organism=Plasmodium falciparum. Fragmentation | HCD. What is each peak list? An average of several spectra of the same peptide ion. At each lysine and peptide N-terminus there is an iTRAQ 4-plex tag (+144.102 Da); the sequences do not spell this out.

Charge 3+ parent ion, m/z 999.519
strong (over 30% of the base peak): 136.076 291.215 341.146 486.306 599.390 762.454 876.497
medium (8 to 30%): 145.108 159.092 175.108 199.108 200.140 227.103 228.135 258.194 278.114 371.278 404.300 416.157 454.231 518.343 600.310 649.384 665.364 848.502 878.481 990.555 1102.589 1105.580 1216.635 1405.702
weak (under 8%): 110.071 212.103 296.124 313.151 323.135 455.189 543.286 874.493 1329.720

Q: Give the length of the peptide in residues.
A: Length: 23 residues.

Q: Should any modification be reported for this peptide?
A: No.

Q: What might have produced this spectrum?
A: LIDIYNPENIVYGGWDINNMNLK
How sure: very high, 99%
Close rivals: nothing close

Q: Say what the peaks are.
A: 136.076 imm. Y, 145.108 tag ion, 159.092 imm. W, 199.108 internal PE-CO, 200.140 internal NI-CO, 212.103 internal NP, 227.103 internal PE, 228.135 internal NI, 258.194 b1, 278.114 internal YN, 291.215 y1, 323.135 internal NPE-H2O, 341.146 internal NPE, 371.278 b2, 404.300 y2, 416.157 internal GGWD, 454.231 internal PENI, 455.189 internal NPEN, 486.306 b3, 518.343 y3, 599.390 b4, 649.384 y4, 762.454 b5, 848.502 a6, 876.497 b6, 990.555 y7, 1102.589 b8, 1105.580 y8, 1216.635 b9, 1329.720 b10, 1405.702 y11

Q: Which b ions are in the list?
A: b1, b2, b3, b4, b5, b6, b8, b9 and b10.

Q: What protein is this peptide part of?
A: Inositol-3-phosphate synthase 1 (INO1, Q8I3Y8), residues 148 to 170.